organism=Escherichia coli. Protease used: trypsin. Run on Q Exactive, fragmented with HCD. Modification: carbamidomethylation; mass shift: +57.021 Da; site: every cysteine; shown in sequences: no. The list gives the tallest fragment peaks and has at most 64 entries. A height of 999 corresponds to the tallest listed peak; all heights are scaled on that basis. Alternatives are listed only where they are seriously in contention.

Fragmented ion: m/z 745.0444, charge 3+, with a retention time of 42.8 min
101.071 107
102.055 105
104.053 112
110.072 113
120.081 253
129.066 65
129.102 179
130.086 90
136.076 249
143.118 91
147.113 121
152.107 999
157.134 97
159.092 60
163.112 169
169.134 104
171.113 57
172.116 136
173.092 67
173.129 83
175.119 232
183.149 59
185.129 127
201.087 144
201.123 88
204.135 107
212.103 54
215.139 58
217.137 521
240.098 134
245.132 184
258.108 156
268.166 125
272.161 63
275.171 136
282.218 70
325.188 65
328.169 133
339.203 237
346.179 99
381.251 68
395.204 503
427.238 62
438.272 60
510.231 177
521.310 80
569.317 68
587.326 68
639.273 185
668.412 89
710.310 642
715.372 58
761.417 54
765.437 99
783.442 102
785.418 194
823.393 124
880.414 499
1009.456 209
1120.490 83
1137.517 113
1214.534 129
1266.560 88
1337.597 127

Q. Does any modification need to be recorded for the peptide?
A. Yes, the peptide carries crotonylation on K7.

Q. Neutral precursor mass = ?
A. That works out to 2232.111 Da: (m/z − 1.00728) × 3.

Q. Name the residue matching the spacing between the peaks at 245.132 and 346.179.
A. Peak-to-peak difference 101.047; matches threonine (T), residue mass 101.048.

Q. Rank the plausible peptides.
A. MITVAAK(+68.03)IAEQEGIAEDGYR - confident

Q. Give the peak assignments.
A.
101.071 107 Q immonium
102.055 105 E immonium
104.053 112 M immonium
110.072 113 unknown
120.081 253 unknown
129.066 65 unknown
129.102 179 unknown
130.086 90 unknown
136.076 249 Y immonium
143.118 91 int VA-CO
147.113 121 unknown
152.107 999 unknown
157.134 97 int IA-CO
159.092 60 unknown
163.112 169 unknown
169.134 104 unknown
171.113 57 int VA
172.116 136 unknown
173.092 67 int AE-CO
173.129 83 int TV-CO
175.119 232 y1
183.149 59 unknown
185.129 127 int IA
201.087 144 int AE
201.123 88 int TV
204.135 107 unknown
212.103 54 unknown
215.139 58 int IT
217.137 521 a2
240.098 134 int EQ-H2O
245.132 184 b2
258.108 156 int EQ
268.166 125 int AK(+68.03)
272.161 63 int TVA
275.171 136 unknown
282.218 70 unknown
325.188 65 unknown
328.169 133 b3-H2O
339.203 237 int AAK(+68.03)
346.179 99 b3
381.251 68 int AK(+68.03)I
395.204 503 y3
427.238 62 b4-H2O
438.272 60 int VAAK(+68.03)
510.231 177 y4
521.310 80 unknown
569.317 68 b6-H2O
587.326 68 b6
639.273 185 y5
668.412 89 unknown
710.310 642 y6
715.372 58 unknown
761.417 54 unknown
765.437 99 b7-H2O
783.442 102 b7
785.418 194 unknown
823.393 124 y7
880.414 499 y8
1009.456 209 y9
1120.490 83 y10-NH3
1137.517 113 y10
1214.534 129 unknown
1266.560 88 y11
1337.597 127 y12

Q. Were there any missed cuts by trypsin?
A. None present.

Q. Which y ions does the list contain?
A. y1, y3, y4, y5, y6, y7, y8, y9, y10, y11 and y12.